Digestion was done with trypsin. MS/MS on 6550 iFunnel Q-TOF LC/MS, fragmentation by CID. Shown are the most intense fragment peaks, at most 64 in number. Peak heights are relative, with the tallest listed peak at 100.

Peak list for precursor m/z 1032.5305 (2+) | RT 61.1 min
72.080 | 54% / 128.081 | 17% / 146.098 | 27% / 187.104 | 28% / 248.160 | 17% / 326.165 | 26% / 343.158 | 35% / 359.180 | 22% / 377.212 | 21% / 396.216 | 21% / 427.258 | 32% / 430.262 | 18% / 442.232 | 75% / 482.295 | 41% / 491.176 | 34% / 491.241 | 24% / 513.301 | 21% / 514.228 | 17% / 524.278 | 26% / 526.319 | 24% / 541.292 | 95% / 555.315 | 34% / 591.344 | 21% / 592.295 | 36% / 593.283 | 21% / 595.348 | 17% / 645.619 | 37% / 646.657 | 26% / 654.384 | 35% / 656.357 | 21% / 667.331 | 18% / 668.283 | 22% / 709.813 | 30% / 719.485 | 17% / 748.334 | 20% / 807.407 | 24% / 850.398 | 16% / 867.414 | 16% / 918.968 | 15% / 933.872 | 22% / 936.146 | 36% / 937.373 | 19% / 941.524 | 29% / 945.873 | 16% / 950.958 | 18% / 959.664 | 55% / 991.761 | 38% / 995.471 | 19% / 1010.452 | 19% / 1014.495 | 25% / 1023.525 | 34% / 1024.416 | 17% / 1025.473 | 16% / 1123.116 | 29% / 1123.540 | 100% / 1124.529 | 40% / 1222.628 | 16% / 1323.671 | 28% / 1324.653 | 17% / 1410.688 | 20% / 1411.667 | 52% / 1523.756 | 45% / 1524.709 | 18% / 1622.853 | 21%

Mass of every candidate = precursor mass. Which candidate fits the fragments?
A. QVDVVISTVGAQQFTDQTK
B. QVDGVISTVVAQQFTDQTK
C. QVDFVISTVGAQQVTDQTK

Final answer: A, QVDVVISTVGAQQFTDQTK.

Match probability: 0.98
Fragment matches: 1123.540: y10, 541.292: b5, 442.232: b4, 72.080: immonium V, 1523.756: y14, 592.295: y5, 654.384: b6, 343.158: b3, 1023.525: parent-H2O 2+, 427.258: int(DVVI), 941.524: b9, 1323.671: y12, 524.278: b5-NH3, 491.241: y4, 513.301: a5, 1622.853: y15, 1410.688: y13, 995.471: y8, 248.160: y2, 1222.628: y11, 850.398: y7-NH3, 867.414: y7, 918.968: y17 2+